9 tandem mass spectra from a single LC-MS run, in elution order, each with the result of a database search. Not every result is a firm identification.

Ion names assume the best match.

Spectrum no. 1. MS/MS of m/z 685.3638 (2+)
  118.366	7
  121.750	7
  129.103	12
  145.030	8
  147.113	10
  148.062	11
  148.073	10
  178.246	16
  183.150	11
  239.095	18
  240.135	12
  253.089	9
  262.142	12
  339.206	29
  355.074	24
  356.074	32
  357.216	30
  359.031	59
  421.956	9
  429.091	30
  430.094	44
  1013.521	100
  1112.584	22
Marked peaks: 147.11 (y1), 262.14 (y2), 1013.52 (y9), 1112.58 (y10), 357.22 (b3), 129.10 (y1-H2O), 240.14 (b2-H2O), 339.21 (b3-H2O)
Peptide: KEVPETPVVEDK
ID confidence: high
Alternatives: -
Mods: none | Calculated monoisotopic mass: 1368.7137 Da | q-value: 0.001 | Protein: AT hook Transcription Factor family (attf-2, O17406) | Organism: Caenorhabditis elegans | Order not fixed by the main ion series: K1-E2, P4-E10

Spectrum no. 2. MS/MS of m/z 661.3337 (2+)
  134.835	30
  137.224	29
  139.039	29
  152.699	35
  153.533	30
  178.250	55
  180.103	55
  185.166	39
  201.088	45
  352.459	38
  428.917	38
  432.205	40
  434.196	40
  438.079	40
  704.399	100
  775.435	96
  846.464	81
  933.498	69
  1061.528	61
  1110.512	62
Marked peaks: 704.40 (y8), 775.44 (y9), 846.46 (y10), 933.50 (y11), 201.09 (b2), 432.21 (y5-NH3)
Peptide: EASTSAAAALSAGSK
ID confidence: high
Alternatives: -
Mods: none | Calculated monoisotopic mass: 1320.6521 Da | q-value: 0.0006 | Protein: Copine family protein 2 (cpna-2, Q09221) | Organism: Caenorhabditis elegans | Order not fixed by the main ion series: E1-A2, S3-T4, A8-K15

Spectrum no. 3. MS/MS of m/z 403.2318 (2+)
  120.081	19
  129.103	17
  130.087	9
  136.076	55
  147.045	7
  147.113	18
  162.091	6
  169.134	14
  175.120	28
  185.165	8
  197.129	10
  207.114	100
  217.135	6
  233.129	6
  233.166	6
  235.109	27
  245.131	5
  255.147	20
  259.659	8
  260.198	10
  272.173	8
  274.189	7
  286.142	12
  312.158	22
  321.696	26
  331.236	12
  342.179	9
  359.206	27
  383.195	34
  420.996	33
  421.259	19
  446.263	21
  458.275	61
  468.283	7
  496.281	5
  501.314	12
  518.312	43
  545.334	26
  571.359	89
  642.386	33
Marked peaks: 175.12 (y1), 272.17 (y2), 359.21 (y3), 458.28 (y4), 571.36 (y5), 235.11 (b2), 255.15 (y2-NH3), 342.18 (y3-NH3), 207.11 (a2), 120.08 (immonium F)
Peptide: SFLVSPR
ID confidence: very high
Alternatives: -
Mods: none | Calculated monoisotopic mass: 804.4494 Da | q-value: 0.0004 | Protein: Nuclear RNA export factor 1 (nxf-1, Q9XVS7) | Organism: Caenorhabditis elegans | Order not fixed by the main ion series: S1-F2

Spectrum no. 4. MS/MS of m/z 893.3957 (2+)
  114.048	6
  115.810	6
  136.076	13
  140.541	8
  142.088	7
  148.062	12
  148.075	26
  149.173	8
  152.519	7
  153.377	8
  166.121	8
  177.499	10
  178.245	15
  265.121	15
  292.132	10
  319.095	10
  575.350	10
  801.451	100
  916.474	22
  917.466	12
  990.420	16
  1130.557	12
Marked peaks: 575.35 (y5), 801.45 (y7), 916.47 (y8), 1130.56 (y10), 265.12 (a2), 136.08 (immonium Y)
Peptide: YESEM(ox)DVDPELSSIR
ID confidence: high
Alternatives: -
Mods: oxidation on M5 | Calculated monoisotopic mass: 1784.7775 Da | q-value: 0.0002 | Protein: Protein HGH1 homolog (CELE_Y54H5A.2, Q9BL64) | Organism: Caenorhabditis elegans | Order not fixed by the main ion series: Y1-M5, D6-V7, P9-E10, L11-R15

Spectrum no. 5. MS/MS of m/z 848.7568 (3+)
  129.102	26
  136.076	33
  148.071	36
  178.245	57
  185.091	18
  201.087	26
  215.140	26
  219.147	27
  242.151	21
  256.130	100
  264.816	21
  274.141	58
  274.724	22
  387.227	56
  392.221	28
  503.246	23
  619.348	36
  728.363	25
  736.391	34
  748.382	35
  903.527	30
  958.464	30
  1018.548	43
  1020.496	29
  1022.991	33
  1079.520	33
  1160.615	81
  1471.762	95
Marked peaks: 903.53 (y8), 1018.55 (y9), 1160.62 (y11), 1471.76 (y14), 736.39 (y14 2+), 958.46 (y18 2+), 1022.99 (y19 2+), 1079.52 (y20 2+), 274.14 (b3), 387.23 (b4), 129.10 (y1-H2O), 256.13 (b3-H2O), 201.09 (EA internal), 242.15 (VAA internal)
Peptide: SSVIIEAEDEPDVAADVTALDKEK
ID confidence: high
Alternatives: -
Mods: none | Calculated monoisotopic mass: 2543.2490 Da | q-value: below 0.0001 | Protein: Protein hsr-9 (hsr-9, Q7JKP6) | Organism: Caenorhabditis elegans | Order not fixed by the main ion series: S1-V3, A7-E10, P11-V13, V17-K24

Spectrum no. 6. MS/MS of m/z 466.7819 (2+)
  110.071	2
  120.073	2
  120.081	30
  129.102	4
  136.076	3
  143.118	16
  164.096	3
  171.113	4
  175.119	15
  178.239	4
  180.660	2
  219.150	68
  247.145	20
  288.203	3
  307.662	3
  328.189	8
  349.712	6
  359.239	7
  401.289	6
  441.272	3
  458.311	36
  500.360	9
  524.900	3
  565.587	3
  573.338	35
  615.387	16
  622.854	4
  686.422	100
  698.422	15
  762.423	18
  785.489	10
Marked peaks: 175.12 (y1), 359.24 (y3), 458.31 (y4), 573.34 (y5), 686.42 (y6), 785.49 (y7), 247.15 (b2), 219.15 (a2), 328.19 (VLD internal), 441.27 (LDVL internal), 120.08 (immonium F)
Peptide: FVLDVLAR
ID confidence: very high
Alternatives: -
Mods: none | Calculated monoisotopic mass: 931.5491 Da | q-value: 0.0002 | Protein: Nucleolar complex protein 2 homolog (pro-2, O17580) | Organism: Caenorhabditis elegans | Order not fixed by the main ion series: L6-A7

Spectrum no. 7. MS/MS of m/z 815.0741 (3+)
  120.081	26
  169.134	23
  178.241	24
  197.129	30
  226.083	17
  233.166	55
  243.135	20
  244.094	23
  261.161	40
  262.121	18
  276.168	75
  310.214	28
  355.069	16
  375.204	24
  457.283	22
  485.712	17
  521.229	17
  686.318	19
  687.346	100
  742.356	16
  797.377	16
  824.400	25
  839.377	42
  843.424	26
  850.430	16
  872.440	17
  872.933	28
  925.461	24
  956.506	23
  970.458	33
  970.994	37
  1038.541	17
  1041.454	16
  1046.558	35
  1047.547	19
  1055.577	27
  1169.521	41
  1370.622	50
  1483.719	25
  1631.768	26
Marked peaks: 276.17 (y2), 687.35 (y7), 824.40 (y8), 925.46 (y9), 1038.54 (y10), 1370.62 (y13), 1483.72 (y14), 742.36 (y14 2+), 872.44 (y16 2+), 261.16 (b2), 375.20 (b3), 233.17 (a2), 169.13 (PV-CO internal), 197.13 (PV internal), 226.08 (NE-H2O internal), 244.09 (NE internal), 262.12 (FN internal), 310.21 (PVI internal), 457.28 (PVIF internal), 120.08 (immonium F)
Peptide: IFNEPVIFLGC(cam)DITHPAAGDTR
ID confidence: high
Alternatives: -
Mods: carbamidomethylation on C11 | Calculated monoisotopic mass: 2442.2002 Da | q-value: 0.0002 | Protein: Protein argonaute-1 (alg-2, O16720) | Organism: Caenorhabditis elegans | Order not fixed by the main ion series: I1-F2, E4-V6, I7-F8, G10-D12, P16-D20, T21-R22

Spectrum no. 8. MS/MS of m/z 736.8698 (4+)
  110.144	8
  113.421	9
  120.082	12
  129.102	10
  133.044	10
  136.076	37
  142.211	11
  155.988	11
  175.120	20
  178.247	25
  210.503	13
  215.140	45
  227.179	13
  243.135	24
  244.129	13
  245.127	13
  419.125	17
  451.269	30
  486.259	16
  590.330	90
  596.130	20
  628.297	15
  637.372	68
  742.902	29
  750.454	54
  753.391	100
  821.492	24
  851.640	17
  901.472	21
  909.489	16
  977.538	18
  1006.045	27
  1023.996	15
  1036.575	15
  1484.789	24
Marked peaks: 175.12 (y1), 451.27 (y3), 637.37 (y5), 750.45 (y6), 821.49 (y7), 1036.58 (y9), 1484.79 (y13), 742.90 (y13 2+), 977.54 (y17 2+), 1006.05 (y18 2+), 243.14 (b2), 215.14 (a2), 419.13 (C(cam)EE internal), 133.04 (immonium C(cam)), 136.08 (immonium Y)
Peptide: LEC(cam)C(cam)EELGDLIKPHDVNTALSVYLR
ID confidence: high
Alternatives: -
Mods: carbamidomethylation on C3 and carbamidomethylation on C4 | Calculated monoisotopic mass: 2943.4470 Da | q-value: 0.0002 | Protein: Probable clathrin heavy chain 1 (chc-1, P34574) | Organism: Caenorhabditis elegans | Order not fixed by the main ion series: L1-E2, C3-L7, D9-K12, P13-V16, N17-T18, S21-V22, Y23-L24

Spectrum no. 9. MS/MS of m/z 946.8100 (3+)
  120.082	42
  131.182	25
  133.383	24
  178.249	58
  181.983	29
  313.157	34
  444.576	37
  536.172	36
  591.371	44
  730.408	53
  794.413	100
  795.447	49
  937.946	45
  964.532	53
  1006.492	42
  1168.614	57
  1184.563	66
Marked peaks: 794.41 (y8), 964.53 (y10), 1168.61 (y12), 591.37 (b6), 795.45 (b8), 937.95 (b18 2+), 120.08 (immonium F)
Peptide: VVGVHVFGVGSDEM(ox)LQGFAVAVTM(ox)GATK
ID confidence: low
Alternatives: -

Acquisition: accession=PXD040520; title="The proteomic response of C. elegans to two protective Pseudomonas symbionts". The sample was taken from Caenorhabditis elegans. Sample conditions: material: whole body; genotype: wild type; treatment: Pseudomonas lurida MYb11; time: 12 h post L4 (young adult); medium: peptone-free medium plates. Protease used: trypsin. Instrument: Orbitrap Fusion Lumos; fragmentation: HCD.